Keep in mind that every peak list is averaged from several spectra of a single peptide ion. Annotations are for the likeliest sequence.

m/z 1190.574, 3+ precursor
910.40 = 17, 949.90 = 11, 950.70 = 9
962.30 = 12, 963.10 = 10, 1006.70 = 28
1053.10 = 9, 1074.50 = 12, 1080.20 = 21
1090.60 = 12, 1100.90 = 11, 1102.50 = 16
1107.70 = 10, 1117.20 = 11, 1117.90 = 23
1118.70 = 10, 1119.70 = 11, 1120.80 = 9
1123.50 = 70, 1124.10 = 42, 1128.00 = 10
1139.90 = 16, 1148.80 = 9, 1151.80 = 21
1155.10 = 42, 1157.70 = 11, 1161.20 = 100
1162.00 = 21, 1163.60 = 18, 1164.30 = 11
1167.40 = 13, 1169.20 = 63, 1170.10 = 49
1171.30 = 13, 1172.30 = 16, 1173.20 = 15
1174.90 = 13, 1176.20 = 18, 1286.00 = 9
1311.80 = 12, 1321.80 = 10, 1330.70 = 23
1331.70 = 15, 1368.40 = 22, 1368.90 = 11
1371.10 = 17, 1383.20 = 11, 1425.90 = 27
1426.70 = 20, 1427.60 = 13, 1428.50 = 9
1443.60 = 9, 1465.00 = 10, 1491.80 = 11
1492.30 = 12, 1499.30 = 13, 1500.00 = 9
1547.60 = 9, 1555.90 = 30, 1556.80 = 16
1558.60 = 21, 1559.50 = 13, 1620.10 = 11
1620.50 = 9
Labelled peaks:
| m/z | ion |
|---|---|
| 910.40 | b9 |
| 949.90 | b17^2+ |
| 1006.70 | y17^2+ |
| 1107.70 | b19^2+ |
| 1123.50 | b29^3+ |
| 1161.20 | b30^3+ |
| 1167.40 | b11 |
| 1176.20 | b20^2+ |
| 1311.80 | b23^2+ |
| 1330.70 | y22^2+ or b12 |
| 1368.40 | b24^2+ |
| 1425.90 | b25^2+ |
| 1443.60 | b13 |
| 1491.80 | y26^2+ |
| 1499.30 | b26^2+ |
| 1555.90 | b27^2+ |
| 1558.60 | b14 |
| 1559.50 | b14 isotope |
Putative peptide: VLVM(ox)EGAGHPC(cam)YLDKPDEWHTGLLDFLQELA (confidence 0.99)
Mods: oxidation on M4 and carbamidomethylation on C11
Molecular formula: C161H241N39O49S2
Share of listed intensity explained: 38%
Cleavages seen: 15 of 30
Protein match: Putative protein-lysine deacylase ABHD14B (Abhd14b, Q6DGG1)
Location: 180-210
Taxon: Rattus norvegicus
Residues whose order the peaks leave open: V1-E5, G6-H9, P10-C11, Y12-L13, K15-D17, E18-W19, T21-L23, Q28-E29

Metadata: The sample under study is from Rattus norvegicus. MS2 fragmentation method: CID. Fragment tolerance: 0.5 m/z.